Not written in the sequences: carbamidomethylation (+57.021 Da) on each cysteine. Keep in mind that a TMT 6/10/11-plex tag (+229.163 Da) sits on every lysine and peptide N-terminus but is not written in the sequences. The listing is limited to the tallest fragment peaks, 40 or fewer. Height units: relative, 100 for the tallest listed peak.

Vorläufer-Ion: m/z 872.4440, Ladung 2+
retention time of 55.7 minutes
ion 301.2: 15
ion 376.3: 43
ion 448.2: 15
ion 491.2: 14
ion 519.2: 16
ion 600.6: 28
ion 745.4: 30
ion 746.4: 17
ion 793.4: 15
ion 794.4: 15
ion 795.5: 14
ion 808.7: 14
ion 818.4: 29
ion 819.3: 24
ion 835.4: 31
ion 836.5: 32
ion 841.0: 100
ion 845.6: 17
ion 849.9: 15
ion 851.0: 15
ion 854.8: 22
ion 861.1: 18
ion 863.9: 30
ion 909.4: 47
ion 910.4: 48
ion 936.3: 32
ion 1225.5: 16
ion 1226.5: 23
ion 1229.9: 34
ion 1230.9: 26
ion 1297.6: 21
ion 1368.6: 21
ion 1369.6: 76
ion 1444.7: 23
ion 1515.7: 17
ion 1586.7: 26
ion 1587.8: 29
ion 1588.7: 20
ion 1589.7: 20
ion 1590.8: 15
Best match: AFASSTDQSEDK, near certain, 99%
Mods: only the fixed ones
Formula: C68[13C]8H120N16[15N]2O28
Intensity explained: 23%
Bonds covered: 5 of 11
Protein match: BTB/POZ domain-containing protein KCTD12 (Kctd12, Q6WVG3)
Position in protein: 303-314
Annotated peaks:
909.4	b7
376.3	y1
835.4	y5
818.4	y5-NH3
1368.6	b11
1225.5	y9
519.2	b3
448.2	b2
301.2	b1
491.2	y2 or a3

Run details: Source species: Mus musculus. Digestion of the proteins employed trypsin. The measurements used Orbitrap Fusion Lumos as the mass spectrometer and CID for fragmentation. Expect fragment mass errors of up to 0.5 m/z.